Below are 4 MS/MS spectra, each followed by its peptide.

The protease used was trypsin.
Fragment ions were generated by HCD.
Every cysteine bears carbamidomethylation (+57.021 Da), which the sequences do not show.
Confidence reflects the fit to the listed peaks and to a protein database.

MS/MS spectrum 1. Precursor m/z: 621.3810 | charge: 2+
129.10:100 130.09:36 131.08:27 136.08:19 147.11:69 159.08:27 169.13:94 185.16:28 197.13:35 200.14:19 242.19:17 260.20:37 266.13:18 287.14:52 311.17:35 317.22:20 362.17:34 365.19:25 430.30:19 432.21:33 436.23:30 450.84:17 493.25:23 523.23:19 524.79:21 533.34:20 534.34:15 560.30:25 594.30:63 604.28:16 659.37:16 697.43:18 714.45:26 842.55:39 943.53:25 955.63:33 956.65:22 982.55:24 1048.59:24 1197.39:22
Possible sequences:
#1 SAQLKQGVLGIK (99%)
Cleavages seen: 8 of 11
Order taken from the database: S1-A2, Q6-V8
Assignments:
  147.11 y1
  260.20 y2
  317.22 y3
  430.30 y4
  714.45 y7
  842.55 y8
  955.63 y9
  159.08 b2
  287.14 b3
  129.10 y1-H2O
  130.09 y1-NH3
  242.19 y2-H2O
  697.43 y7-NH3
  131.08 a2

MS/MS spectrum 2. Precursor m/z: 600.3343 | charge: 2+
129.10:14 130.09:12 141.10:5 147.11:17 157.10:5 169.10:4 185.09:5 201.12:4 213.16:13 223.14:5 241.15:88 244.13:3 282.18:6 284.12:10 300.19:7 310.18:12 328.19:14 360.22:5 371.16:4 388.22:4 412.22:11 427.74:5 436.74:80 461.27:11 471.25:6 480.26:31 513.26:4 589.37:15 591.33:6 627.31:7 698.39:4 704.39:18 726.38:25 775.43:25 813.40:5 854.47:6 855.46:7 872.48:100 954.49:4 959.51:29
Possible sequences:
#1 VDLKGPQTDVK (90%)
Cleavages seen: 3 of 10
Order taken from the database: V1-L3, K4-D9
Assignments:
  147.11 y1
  872.48 y8
  436.74 y8^2
  328.19 b3
  954.49 b9
  129.10 y1-H2O
  130.09 y1-NH3
  726.38 y7-H2O
  854.47 y8-H2O
  855.46 y8-NH3
  427.74 y8-H2O^2
  310.18 b3-H2O
  300.19 a3
  591.33 precursor-H2O^2

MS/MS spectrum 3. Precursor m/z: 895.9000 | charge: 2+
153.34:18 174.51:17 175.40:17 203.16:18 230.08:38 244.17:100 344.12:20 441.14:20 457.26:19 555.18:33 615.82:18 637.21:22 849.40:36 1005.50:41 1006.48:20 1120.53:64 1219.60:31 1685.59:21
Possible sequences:
#1 NDNNNVDGVYNDNVPK (90%)
Cleavages seen: 7 of 15
Order taken from the database: N1-D2, G8-V9, Y10-V14, P15-K16
Assignments:
  244.17 y2
  849.40 y7
  1005.50 y9
  1120.53 y10
  1219.60 y11
  230.08 b2
  344.12 b3
  441.14 b4-NH3
  555.18 b5-NH3

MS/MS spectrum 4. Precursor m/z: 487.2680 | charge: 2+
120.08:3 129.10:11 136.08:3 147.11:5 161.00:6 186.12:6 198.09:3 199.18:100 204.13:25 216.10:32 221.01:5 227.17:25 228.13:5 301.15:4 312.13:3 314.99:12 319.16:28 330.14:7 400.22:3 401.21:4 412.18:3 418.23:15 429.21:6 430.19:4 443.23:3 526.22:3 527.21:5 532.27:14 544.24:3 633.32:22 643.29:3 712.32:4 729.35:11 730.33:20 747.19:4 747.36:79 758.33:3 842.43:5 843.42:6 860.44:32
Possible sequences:
#1 ILNTNVDGK (99%)
Cleavages seen: 8 of 8
Order taken from the database: none
Assignments:
  147.11 y1
  204.13 y2
  319.16 y3
  418.23 y4
  532.27 y5
  633.32 y6
  747.36 y7
  860.44 y8
  227.17 b2
  129.10 y1-H2O
  186.12 y2-H2O
  301.15 y3-H2O
  400.22 y4-H2O
  729.35 y7-H2O
  730.33 y7-NH3
  842.43 y8-H2O
  843.42 y8-NH3
  199.18 a2
  198.09 int. NT-H2O
  216.10 int. NT
  228.13 int. LN
  312.13 int. NTN-H2O
  330.14 int. NTN
  429.21 int. NTNV
  430.19 int. TNVD